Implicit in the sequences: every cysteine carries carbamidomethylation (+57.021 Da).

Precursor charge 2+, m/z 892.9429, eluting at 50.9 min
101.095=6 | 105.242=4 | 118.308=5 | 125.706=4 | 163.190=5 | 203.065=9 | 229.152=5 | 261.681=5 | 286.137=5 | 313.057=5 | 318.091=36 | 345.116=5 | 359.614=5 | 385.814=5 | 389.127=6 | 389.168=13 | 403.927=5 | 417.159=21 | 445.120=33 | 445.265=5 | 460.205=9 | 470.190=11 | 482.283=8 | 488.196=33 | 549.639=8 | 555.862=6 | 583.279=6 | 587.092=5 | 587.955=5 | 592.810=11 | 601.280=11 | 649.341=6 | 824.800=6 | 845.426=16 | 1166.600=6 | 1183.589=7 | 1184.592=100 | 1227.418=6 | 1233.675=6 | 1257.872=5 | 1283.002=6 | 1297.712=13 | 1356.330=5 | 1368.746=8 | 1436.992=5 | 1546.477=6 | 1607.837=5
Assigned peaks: 203.065 [b(2)+] | 286.137 [internal DVA] | 318.091 [b(3)+] | 389.168 [a(4)+] | 417.159 [b(4)+] | 460.205 [a(5)+] | 470.190 [b(5)-H2O+] | 482.283 [y(5)+] | 488.196 [b(5)+] | 583.279 [b(6)-H2O+] | 592.810 [y(11)++] | 601.280 [b(6)+] | 649.341 [y(12)++] | 845.426 [y(8)+] | 1166.600 [y(11)-H2O+] | 1184.592 [y(11)+] | 1297.712 [y(12)+] | 1368.746 [y(13)+]
Ranked matches:
- SDDVALPLEFTDAAANK(+8.01) (very likely)
Chemical formula: C71[13C]6H121N17[15N]2O29 | Calculated monoisotopic mass: 1783.8720 Da | Share of listed intensity explained: 64% | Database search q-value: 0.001 | Protein match: Iron-sulfur cluster insertion protein ErpA (erpA, P0ACC5) | Neutral mass: 1783.871 Da | Order not fixed by the main ion series: S1-D2, P7-E9, F10-D12, A13-K17

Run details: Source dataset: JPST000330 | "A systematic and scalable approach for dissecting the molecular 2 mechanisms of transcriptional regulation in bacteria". The sample comes from Escherichia coli. The proteins underwent trypsin digestion. Instrument used: LTQ Orbitrap Elite. Fragmentation used: HCD.